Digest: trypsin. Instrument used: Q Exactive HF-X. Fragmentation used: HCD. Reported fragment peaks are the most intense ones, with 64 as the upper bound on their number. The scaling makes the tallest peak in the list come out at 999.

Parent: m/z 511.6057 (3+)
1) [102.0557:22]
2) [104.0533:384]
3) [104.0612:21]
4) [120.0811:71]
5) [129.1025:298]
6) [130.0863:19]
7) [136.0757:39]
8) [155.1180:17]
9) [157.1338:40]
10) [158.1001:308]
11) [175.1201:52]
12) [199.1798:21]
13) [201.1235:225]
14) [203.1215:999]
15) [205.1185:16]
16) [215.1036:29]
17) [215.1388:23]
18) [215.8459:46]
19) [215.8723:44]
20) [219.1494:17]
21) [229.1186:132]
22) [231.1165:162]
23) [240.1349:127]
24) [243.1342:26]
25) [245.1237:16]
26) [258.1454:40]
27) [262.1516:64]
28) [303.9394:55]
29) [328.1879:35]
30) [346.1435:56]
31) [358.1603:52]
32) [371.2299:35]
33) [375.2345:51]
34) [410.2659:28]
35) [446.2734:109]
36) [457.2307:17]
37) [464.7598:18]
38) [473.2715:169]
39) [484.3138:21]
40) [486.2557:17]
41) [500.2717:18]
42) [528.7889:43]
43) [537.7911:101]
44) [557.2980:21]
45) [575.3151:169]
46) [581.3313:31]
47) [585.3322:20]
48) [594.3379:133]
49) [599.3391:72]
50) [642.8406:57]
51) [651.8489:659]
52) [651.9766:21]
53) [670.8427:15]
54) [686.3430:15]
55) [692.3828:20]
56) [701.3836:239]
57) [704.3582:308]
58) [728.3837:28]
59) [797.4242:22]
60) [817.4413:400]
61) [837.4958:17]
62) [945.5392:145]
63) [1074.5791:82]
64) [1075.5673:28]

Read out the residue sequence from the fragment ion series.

With m/z 511.6057 and charge 3+, the precursor has a neutral mass of 1531.795 Da.

y series, reading in from the C-terminus, initial value water plus a proton (19.018):
y1 175.1201: +156.1023 = R
y2 262.1516: +87.0315 = S
y3 375.2345: +113.0829 = L/I
y4 446.2734: +71.0389 = A
y5 575.3151: +129.0417 = E
y6 704.3582: +129.0431 = E
y7 817.4413: +113.0831 = L/I
y8 945.5392: +128.0979 = K
y9 1074.5791: +129.0399 = E
Gap between the last y ion and the whole peptide (MH+): 458.22 = an open gap

b series, read from the N-terminus, starting from a proton (1.007):
b2 231.1165: +230.1092 = a gap, perhaps E + T, or M + V
b3 346.1435: +115.0270 = D

The complement of y 1074.5791 lies 113.09 from b 346.1435: L/I

Result: <230.1092>DLEKLEEALSR, incomplete where a mass is shown. L is written for L/I.

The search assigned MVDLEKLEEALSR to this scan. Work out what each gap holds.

- MV: calculated 230.109, observed 230.1092
Whole peptide: calculated 1531.792 Da, measured 1531.795.

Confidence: 0.99
Explained peaks: 102.0557 -> imm. E, 104.0533 -> imm. M, 175.1201 -> y1, 201.1235 -> internal LS, 203.1215 -> a2, 215.1036 -> internal VD, 215.1388 -> internal LE-CO, 229.1186 -> internal DL, 231.1165 -> b2, 240.1349 -> internal EK-H2O, 243.1342 -> internal LE, 245.1237 -> y2-NH3, 258.1454 -> internal EK, 262.1516 -> y2, 328.1879 -> internal VDL, 346.1435 -> b3, 358.1603 -> internal DLE, 371.2299 -> internal LEK, 375.2345 -> y3, 446.2734 -> y4, 457.2307 -> internal VDLE, 464.7598 -> y8-NH3++, 473.2715 -> y8++, 484.3138 -> internal LEKL, 486.2557 -> internal DLEK, 500.2717 -> internal EKLE, 528.7889 -> y9-H2O++, 537.7911 -> y9++, 575.3151 -> y5, 585.3322 -> y10-H2O++, 594.3379 -> y10++, 642.8406 -> y11-H2O++, 651.8489 -> y11++, 670.8427 -> b12-H2O++, 686.3430 -> y6-H2O, 692.3828 -> y12-H2O++, 701.3836 -> y12++, 704.3582 -> y6, 817.4413 -> y7, 945.5392 -> y8, 1074.5791 -> y9